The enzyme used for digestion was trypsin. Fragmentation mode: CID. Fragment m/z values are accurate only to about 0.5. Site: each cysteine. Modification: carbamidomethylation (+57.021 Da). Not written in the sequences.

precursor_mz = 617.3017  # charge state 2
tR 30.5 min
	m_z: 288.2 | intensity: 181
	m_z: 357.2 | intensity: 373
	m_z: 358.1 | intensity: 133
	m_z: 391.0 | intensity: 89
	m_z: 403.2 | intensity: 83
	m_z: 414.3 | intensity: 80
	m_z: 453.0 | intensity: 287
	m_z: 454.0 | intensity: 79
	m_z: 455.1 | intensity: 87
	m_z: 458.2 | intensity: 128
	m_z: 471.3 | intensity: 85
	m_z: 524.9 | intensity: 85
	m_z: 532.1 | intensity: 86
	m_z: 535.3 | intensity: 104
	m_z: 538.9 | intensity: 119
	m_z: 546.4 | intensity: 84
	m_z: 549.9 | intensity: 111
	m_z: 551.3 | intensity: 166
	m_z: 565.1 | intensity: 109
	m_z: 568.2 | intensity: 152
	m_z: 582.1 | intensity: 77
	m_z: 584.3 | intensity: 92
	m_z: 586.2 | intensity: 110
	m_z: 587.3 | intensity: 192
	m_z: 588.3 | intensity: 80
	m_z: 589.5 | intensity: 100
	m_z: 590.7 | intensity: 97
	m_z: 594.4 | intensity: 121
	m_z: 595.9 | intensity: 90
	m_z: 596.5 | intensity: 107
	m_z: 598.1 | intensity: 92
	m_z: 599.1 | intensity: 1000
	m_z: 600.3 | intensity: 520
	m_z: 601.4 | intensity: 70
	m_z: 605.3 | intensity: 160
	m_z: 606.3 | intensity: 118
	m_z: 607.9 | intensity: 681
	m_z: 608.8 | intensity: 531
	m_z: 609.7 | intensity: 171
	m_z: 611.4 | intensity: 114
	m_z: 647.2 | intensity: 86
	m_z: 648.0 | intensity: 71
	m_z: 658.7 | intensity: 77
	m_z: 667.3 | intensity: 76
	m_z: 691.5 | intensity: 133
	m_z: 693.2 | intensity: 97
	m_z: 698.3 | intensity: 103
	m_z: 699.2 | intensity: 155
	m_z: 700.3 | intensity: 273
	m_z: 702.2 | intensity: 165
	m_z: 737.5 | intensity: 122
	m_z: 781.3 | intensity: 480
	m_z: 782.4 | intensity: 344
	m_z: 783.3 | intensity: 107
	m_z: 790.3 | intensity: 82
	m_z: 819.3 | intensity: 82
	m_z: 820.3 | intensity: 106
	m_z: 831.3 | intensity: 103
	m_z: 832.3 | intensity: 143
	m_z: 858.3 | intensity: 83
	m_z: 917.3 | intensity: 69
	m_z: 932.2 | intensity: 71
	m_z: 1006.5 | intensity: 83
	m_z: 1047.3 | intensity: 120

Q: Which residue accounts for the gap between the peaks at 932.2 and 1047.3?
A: It works out to 115.1, which fits aspartate (D) (residue mass 115.0).

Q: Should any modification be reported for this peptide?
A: The answer is no.

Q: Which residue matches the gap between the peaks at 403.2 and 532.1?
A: Peak-to-peak difference 128.9; matches glutamate (E), residue mass 129.0.

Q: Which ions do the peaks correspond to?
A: y(2)+ +IR = 288.2, y(4)+ +GI = 458.2, y(5)+ +E = 587.3, y(6)+ +D = 702.2, y(7)+ +E = 831.3, y(8)+ +T = 932.2, y(9)+ +D = 1047.3, b(4)+ = 403.2, b(5)+ +E = 532.1, b(6)+ +D = 647.2, p-H2O++ = 607.9, y(5)+ M+1 = 588.3

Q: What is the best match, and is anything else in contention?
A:
1. VSDTEDEGIIR (0.99)

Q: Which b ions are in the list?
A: b4, b5 and b6.

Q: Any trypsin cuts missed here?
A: Zero missed sites.

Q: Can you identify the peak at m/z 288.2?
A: m/z 288.2 corresponds to y(2)+, i.e. the last 2 residues (IR), charge 1+.